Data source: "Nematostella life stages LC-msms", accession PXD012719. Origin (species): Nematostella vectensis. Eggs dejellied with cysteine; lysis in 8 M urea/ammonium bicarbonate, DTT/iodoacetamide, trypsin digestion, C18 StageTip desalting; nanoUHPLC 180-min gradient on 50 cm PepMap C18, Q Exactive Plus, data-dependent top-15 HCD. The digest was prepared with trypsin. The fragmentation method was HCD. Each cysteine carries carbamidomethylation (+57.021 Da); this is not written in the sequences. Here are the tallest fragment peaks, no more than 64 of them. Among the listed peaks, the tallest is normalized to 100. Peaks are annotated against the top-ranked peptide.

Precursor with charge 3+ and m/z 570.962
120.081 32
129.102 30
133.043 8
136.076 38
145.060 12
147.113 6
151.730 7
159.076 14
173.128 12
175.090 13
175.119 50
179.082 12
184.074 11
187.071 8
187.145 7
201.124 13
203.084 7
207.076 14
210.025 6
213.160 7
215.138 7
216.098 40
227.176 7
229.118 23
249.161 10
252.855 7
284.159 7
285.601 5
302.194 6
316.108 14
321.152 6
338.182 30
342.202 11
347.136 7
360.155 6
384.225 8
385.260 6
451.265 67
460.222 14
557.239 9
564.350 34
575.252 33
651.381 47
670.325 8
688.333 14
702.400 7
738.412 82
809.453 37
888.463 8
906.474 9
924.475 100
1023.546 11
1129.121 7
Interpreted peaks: 175.119 is y1 +R; 338.182 is y2 +Y; 451.265 is y3 +L; 564.350 is y4 +L; 651.381 is y5 +S; 738.412 is y6 +S; 809.453 is y7 +A; 924.475 is y8 +D; 1023.546 is y9 +V; 145.060 is b2 +SG; 216.098 is b3 +A; 347.136 is b4 +M; 460.222 is b5 +L; 575.252 is b6 +D; 688.333 is b7 +L; 321.152 is y2-NH3; 906.474 is y8-H2O; 557.239 is b6-H2O; 670.325 is b7-H2O; 159.076 is int(AS); 173.128 is int(SL-CO); 175.090 is int(AM-CO); 187.071 is int(DA); 201.124 is int(SL); 203.084 is int(AM); 213.160 is int(LV); 227.176 is int(LL); 229.118 is int(LD); 342.202 is int(LDL); 136.076 is Imm-Y
ID: SGAMLDLVDASSLLYR
Certainty: 99%
Chemical formula: C74H123N19O25S; Monoisotopic mass: 1709.8658 Da; Matched intensity: 77%; Bonds covered: 14 of 15; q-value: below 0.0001; Protein: Tetratricopeptide repeat protein 38 (NEMVEDRAFT_v1g141816, A7T1J3)